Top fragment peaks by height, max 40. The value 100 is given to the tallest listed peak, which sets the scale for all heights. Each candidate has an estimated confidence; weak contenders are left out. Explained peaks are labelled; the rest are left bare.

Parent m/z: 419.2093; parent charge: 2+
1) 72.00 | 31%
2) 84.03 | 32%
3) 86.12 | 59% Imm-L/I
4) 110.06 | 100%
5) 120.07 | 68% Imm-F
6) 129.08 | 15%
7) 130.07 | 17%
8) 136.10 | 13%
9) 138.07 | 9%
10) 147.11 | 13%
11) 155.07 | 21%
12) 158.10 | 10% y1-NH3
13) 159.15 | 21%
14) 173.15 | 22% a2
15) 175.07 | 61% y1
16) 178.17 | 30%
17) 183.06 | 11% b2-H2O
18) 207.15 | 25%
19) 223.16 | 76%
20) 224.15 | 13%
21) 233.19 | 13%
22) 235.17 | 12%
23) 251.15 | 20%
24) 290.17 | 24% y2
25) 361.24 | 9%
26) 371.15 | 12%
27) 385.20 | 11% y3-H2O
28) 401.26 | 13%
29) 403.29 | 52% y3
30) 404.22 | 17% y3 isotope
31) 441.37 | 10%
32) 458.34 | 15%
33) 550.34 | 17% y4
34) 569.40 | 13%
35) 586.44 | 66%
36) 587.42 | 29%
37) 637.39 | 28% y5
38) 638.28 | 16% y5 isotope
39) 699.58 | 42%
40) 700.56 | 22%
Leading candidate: EASFLDR
ID confidence: 99%
Modified residues: none | Precursor mass error: +1.4 ppm | Backbone bonds with an ion: 5 of 6 | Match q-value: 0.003 | Protein match: Reactive oxygen species modulator 1 (TGME49_316140, A0A125YU08) | Measured neutral mass: 836.404 Da | Order not shown by the fragments: E1-A2

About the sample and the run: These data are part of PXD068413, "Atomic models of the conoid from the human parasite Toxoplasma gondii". Organism(s): Toxoplasma gondii. The sample was digested using trypsin. The instrument was Orbitrap Eclipse. Expect fragment mass errors of up to 0.5 m/z.